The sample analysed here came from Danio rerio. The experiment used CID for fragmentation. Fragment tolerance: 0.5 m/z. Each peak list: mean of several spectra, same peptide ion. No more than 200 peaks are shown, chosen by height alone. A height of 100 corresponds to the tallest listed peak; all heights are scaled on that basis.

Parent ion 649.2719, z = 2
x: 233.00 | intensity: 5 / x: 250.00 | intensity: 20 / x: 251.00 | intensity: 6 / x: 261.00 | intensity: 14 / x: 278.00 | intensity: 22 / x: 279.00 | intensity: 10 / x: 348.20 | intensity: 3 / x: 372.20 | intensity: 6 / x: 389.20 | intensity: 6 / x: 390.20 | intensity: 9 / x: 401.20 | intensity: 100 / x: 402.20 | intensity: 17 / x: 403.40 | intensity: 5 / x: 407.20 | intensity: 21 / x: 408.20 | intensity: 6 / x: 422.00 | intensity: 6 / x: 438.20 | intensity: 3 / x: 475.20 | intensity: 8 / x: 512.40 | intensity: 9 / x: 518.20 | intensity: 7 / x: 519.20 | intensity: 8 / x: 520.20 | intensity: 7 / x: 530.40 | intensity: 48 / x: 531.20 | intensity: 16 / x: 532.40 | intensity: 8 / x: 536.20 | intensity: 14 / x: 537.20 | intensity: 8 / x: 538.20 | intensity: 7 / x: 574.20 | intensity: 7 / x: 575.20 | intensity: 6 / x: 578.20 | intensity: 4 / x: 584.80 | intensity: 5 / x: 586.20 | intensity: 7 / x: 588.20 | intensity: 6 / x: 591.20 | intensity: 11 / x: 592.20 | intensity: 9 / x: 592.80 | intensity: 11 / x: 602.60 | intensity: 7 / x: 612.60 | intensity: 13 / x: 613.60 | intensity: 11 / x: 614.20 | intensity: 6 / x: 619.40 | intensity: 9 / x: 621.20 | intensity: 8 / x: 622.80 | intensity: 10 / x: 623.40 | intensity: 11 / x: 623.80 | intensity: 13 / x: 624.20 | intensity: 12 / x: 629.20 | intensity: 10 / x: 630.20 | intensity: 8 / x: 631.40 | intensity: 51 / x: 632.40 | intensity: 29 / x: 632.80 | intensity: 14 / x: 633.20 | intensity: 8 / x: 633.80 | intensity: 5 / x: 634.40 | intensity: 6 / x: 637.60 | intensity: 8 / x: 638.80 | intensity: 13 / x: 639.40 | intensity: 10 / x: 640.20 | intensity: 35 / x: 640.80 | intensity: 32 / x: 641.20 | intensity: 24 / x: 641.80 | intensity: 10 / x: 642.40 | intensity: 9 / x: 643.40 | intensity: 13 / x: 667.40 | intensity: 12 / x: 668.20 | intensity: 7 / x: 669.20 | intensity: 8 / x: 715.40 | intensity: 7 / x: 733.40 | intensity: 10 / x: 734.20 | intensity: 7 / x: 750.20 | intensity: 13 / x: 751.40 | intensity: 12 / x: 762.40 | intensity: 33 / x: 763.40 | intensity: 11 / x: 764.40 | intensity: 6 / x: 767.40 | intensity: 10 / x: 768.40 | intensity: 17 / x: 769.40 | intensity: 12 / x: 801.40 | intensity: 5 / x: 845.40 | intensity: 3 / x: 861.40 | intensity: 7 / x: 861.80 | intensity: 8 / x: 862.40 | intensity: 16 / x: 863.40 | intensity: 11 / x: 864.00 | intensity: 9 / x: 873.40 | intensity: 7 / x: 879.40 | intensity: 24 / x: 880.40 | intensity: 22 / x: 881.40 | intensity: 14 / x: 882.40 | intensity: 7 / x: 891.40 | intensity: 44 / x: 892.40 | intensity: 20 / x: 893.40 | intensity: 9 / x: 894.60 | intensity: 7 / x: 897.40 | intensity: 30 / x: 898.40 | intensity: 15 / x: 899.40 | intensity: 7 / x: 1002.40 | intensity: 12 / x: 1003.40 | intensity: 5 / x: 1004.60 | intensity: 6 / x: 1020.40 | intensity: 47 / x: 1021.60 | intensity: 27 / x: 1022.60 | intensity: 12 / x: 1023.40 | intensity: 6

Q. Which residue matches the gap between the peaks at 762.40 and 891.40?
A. A residue mass of 129.04, that of glutamate (E), matches the observed gap of 129.00.

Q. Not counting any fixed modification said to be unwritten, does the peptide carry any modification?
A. No reportable modification.

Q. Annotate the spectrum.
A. b(2)-NH3 (261.00), b(2) (278.00), b(3)-H2O (389.20), b(3)-NH3 (390.20), y(3) (401.20), y(3) isotope (402.20), b(3) (407.20), b(3) isotope (408.20), b(4)-H2O (518.20), b(4)-NH3 (519.20), y(4) (530.40), b(4) (536.20), y(5) (631.40), precursor-H2O++ (640.20), b(5) (667.40), y(6) (762.40), y(6) isotope (763.40), b(6) (768.40), y(7)-H2O (873.40), b(7)-H2O (879.40), y(7) (891.40), y(7) isotope (892.40), b(7) (897.40), b(7) isotope (898.40), y(8) (1020.40), y(8) isotope (1021.60)

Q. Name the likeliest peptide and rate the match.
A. NYEEMTEPER, probability 99%

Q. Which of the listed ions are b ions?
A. b2, b3, b4, b5, b6 and b7.

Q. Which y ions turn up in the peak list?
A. y3, y4, y5, y6, y7 and y8.